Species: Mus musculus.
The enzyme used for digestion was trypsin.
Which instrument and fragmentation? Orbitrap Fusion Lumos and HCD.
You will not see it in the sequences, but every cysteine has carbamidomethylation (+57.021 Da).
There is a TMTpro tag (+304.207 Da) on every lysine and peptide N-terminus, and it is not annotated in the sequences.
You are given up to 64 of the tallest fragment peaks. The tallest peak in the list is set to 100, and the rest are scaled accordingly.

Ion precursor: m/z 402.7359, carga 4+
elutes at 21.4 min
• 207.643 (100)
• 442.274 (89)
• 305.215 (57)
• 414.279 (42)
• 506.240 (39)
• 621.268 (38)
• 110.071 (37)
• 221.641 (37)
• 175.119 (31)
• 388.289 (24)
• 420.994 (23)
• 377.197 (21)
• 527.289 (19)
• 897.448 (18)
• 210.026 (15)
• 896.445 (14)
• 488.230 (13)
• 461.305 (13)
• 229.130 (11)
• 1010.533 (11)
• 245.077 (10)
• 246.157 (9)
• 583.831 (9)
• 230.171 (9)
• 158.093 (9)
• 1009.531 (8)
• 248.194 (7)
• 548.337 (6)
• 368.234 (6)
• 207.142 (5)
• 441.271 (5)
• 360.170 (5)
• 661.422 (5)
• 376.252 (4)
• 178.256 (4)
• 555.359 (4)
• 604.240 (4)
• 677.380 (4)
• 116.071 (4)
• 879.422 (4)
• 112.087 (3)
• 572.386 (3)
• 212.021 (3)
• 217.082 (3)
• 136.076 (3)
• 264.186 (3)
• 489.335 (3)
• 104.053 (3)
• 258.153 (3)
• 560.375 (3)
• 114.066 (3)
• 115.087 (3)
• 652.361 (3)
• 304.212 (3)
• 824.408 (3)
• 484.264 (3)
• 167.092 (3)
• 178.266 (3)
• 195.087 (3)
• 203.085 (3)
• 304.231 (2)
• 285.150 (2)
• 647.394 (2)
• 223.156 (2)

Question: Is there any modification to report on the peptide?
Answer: None.

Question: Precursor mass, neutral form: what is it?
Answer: 1606.914 Da = 4 × (m/z − 1.00728).

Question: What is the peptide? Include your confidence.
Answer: HLKDEMAR
P(correct): 0.99
Other candidates: none close

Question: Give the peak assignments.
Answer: 104.05 immonium M, 110.07 immonium H, 112.09 immonium R-NH3, 158.09 y1-NH3, 175.12 y1, 203.09 int MA, 217.08 int DE-CO, 221.64 b1 2+, 229.13 y2-NH3, 245.08 int DE, 246.16 y2, 305.22 cleaved tag, 360.17 y3-NH3, 368.23 b4 3+, 377.20 y3, 414.28 a1, 442.27 b1, 488.23 y4-H2O, 506.24 y4, 527.29 y6 2+, 548.34 int KD, 555.36 b2, 583.83 y7 2+, 604.24 y5-NH3, 621.27 y5, 661.42 int LKD, 677.38 int KDE